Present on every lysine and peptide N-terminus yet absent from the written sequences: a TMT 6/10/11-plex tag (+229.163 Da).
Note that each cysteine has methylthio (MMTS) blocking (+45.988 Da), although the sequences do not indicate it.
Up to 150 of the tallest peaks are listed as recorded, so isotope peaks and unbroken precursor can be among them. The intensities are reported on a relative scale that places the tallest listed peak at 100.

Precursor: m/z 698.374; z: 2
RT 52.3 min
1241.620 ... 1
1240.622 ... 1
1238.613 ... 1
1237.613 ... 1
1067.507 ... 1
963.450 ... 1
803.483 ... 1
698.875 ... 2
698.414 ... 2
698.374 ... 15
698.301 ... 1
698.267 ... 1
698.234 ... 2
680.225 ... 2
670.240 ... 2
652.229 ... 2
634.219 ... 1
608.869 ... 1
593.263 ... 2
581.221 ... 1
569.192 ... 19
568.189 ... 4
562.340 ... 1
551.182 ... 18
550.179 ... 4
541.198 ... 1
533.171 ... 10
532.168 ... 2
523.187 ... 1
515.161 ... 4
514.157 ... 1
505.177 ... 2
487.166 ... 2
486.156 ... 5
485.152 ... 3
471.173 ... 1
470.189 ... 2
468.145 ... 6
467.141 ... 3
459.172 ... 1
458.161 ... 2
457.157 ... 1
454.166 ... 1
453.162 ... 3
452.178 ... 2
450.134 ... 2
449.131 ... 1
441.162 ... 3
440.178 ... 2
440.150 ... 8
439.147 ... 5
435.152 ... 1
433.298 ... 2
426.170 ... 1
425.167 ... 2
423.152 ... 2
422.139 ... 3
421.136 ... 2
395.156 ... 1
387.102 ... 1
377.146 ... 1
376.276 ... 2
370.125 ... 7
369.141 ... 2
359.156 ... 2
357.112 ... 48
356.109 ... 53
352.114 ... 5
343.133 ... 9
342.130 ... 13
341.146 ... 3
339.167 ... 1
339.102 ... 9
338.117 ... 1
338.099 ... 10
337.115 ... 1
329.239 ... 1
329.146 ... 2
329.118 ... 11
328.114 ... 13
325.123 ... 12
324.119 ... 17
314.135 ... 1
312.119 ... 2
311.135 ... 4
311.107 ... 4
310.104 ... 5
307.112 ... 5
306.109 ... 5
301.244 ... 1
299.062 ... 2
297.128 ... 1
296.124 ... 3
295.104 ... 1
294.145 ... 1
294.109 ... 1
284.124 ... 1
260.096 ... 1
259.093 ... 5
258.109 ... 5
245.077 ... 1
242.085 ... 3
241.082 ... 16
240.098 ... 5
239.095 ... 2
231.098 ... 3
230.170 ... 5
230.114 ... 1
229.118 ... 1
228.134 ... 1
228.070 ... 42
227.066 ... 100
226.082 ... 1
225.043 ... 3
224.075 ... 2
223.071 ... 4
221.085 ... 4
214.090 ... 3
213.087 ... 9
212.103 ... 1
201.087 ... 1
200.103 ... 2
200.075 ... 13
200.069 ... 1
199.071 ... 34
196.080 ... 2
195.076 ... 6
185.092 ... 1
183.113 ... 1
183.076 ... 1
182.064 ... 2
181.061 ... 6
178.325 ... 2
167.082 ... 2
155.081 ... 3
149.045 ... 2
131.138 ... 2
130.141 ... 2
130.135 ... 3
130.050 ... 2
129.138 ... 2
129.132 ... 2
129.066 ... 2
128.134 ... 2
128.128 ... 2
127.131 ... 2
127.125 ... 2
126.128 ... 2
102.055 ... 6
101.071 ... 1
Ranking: not identified
Precursor neutral mass: 1394.733 Da

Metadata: The material is from Mus musculus. Experimental condition: strain: C57BL/6J; material: quadriceps muscle; extract: TiO2 phosphopeptide enrichment (acetyl-lysine flow-through); sex: male; mixed groups: young, aged, aged + Corylin, pooled reference. Proteolysis was carried out with trypsin. Instrument = Orbitrap Fusion Lumos.